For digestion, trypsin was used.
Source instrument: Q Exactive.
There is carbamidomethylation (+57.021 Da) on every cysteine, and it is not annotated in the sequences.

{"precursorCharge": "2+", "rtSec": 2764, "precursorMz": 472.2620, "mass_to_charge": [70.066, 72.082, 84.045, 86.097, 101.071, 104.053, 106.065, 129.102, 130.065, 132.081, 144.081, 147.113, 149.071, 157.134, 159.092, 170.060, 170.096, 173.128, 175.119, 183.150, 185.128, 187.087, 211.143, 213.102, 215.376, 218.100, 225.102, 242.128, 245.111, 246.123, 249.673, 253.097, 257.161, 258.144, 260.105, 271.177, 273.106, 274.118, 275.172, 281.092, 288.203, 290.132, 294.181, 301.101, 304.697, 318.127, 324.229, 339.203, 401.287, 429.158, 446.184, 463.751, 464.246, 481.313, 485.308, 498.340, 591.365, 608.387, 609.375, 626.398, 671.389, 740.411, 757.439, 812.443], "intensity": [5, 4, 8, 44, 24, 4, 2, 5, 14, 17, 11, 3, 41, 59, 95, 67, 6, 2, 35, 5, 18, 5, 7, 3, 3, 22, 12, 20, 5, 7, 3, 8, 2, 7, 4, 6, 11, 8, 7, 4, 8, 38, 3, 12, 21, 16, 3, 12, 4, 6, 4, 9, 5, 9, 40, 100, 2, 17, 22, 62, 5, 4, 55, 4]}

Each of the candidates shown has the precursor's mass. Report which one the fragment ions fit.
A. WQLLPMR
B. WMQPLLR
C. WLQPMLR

B: WMQPLLR. b and y ions with a match: 2 for A, 9 for B and 3 for C.

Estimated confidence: 0.99
Peak assignments: 175.119 is y1, 288.203 is y2, 401.287 is y3, 498.340 is y4, 249.673 is y4++, 626.398 is y5, 757.439 is y6, 318.127 is b2, 446.184 is b3, 271.177 is y2-NH3, 481.313 is y4-NH3, 609.375 is y5-NH3, 740.411 is y6-NH3, 429.158 is b3-NH3, 290.132 is a2, 463.751 is precursor-NH3++, 183.150 is int(PL-CO), 211.143 is int(PL), 260.105 is int(MQ), 324.229 is int(PLL), 339.203 is int(QPL), 70.066 is P immonium, 84.045 is Q-NH3 immonium, 86.097 is L/I immonium, 101.071 is Q immonium, 104.053 is M immonium, 159.092 is W immonium